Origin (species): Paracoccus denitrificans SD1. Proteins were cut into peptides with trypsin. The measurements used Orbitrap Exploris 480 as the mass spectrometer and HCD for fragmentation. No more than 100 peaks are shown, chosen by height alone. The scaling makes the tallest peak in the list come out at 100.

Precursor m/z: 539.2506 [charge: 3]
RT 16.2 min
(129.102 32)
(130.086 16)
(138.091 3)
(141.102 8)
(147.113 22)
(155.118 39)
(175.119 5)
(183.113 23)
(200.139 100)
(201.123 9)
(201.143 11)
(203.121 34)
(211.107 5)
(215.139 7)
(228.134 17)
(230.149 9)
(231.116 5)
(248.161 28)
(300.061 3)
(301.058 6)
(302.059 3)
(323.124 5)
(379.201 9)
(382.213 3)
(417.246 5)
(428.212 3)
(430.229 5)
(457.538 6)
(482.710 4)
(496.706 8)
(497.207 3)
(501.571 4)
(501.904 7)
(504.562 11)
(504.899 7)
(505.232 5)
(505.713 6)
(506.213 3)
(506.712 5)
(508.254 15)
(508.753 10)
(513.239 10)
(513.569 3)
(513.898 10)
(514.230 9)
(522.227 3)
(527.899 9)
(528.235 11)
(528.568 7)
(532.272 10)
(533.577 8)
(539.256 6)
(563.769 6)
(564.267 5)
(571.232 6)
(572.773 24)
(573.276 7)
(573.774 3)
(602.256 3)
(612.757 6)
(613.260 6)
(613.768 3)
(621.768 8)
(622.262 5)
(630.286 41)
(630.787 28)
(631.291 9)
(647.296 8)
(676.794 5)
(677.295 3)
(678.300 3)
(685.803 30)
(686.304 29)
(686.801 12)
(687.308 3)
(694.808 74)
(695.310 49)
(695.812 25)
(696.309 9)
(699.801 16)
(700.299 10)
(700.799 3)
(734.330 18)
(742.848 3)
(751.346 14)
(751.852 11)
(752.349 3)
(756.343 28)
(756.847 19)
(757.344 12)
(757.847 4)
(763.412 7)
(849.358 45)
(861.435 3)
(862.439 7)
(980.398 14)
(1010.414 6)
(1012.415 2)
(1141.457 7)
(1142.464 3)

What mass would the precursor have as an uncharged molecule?
1614.730 Da, calculated as (m/z − 1.00728) × 3.

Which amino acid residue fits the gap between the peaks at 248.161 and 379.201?
Between the peaks lies a gap of 131.040, matching methionine (M), for which the residue mass is 131.040.

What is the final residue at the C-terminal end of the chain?
Lysine, symbol K.

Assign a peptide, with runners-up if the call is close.
NLEDEHDREVMTK [almost certain]

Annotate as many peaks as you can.
129.102 is y1-H2O | 130.086 is y1-NH3 | 147.113 is y1 | 200.139 is a2 | 201.143 is a2+i | 203.121 is int. VM-CO | 211.107 is b2-NH3 | 228.134 is b2 | 230.149 is y2-H2O | 231.116 is int. VM | 248.161 is y2 | 379.201 is y3 | 382.213 is y6^2 | 496.706 is b8-NH3^2 | 497.207 is b8-NH3^2+i | 508.254 is y8^2 | 508.753 is y8^2+i | 533.577 is precursor-NH3^3 | 563.769 is y9-H2O^2 | 564.267 is y9-H2O^2+i | 572.773 is y9^2 | 573.276 is y9^2+i | 573.774 is y9^2+2i | 621.768 is y10-NH3^2 | 630.286 is y10^2 | 630.787 is y10^2+i | 631.291 is y10^2+2i | 685.803 is y11-H2O^2 | 686.304 is y11-H2O^2+i | 686.801 is y11-H2O^2+2i | 687.308 is y11-H2O^2+3i | 694.808 is y11^2 | 695.310 is y11^2+i | 695.812 is y11^2+2i | 696.309 is y11^2+3i | 751.346 is y12^2 | 751.852 is y12^2+i | 752.349 is y12^2+2i | 763.412 is y6